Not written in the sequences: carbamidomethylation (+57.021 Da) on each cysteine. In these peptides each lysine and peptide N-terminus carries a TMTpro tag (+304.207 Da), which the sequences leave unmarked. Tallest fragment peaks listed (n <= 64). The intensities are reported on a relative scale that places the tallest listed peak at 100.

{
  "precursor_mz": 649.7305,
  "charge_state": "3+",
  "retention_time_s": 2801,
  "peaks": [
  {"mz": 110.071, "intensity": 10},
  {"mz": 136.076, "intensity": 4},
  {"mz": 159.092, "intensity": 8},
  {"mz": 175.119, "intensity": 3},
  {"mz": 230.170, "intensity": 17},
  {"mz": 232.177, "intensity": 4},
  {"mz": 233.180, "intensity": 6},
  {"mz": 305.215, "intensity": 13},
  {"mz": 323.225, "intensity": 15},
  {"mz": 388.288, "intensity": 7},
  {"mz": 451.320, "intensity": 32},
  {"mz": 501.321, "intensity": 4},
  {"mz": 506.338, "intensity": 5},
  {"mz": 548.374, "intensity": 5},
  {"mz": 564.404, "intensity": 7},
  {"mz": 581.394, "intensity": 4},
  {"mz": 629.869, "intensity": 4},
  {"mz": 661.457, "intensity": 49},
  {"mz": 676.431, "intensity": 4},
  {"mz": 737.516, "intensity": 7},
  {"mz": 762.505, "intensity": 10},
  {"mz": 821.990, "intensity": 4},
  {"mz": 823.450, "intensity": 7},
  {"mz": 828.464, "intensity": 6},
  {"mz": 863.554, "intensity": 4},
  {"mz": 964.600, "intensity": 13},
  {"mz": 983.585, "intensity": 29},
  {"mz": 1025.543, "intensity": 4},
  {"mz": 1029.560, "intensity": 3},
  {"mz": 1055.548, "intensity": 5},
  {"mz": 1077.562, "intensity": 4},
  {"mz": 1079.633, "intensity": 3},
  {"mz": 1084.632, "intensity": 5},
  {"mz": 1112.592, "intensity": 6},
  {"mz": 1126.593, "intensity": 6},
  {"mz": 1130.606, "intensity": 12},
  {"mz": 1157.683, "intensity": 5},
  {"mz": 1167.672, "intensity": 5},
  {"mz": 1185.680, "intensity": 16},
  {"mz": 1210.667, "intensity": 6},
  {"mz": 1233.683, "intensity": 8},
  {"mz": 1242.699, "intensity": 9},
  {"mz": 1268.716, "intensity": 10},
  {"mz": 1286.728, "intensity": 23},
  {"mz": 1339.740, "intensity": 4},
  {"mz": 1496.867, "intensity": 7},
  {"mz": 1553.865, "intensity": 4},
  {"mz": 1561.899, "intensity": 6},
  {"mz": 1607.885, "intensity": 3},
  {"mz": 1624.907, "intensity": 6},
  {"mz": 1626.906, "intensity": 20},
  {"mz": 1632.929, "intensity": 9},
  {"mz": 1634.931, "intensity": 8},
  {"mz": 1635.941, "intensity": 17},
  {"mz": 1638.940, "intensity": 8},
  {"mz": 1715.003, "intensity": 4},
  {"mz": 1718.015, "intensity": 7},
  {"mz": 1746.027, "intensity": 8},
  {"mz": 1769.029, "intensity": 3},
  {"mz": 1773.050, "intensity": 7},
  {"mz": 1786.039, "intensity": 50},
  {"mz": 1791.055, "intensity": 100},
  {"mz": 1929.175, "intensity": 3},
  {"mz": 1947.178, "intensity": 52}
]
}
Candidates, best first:
#1 KMDTTTPLK (confidence 99%)
Mods: only the fixed ones
Elemental formula: C68[13C]21H154N14[15N]6O24S
Calculated monoisotopic mass: 1946.1692 Da
Precursor mass error: +0.2 ppm
Cleavages seen: 8 of 8
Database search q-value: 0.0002
Species: Rattus norvegicus
Residues the ladder does not order: none
Ions assigned: 305.215 tag ion, 451.320 y1, 564.404 y2, 661.457 y3, 737.516 b1, 762.505 y4, 863.554 y5, 964.600 y6, 983.585 b3, 1079.633 y7, 1084.632 b4, 1157.683 a5, 1167.672 b5-H2O, 1185.680 b5, 1210.667 y8, 1268.716 b6-H2O, 1286.728 b6, 1496.867 b8, 1947.178 precursor

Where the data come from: The sample was sourced from Rattus norvegicus. Recorded for this sample: material: hippocampus; time: young adult (8 weeks old at start); tmt mix: ethanol gavage and water gavage rats; fraction: 14. Protease: trypsin. Acquisition instrument: Q Exactive HF.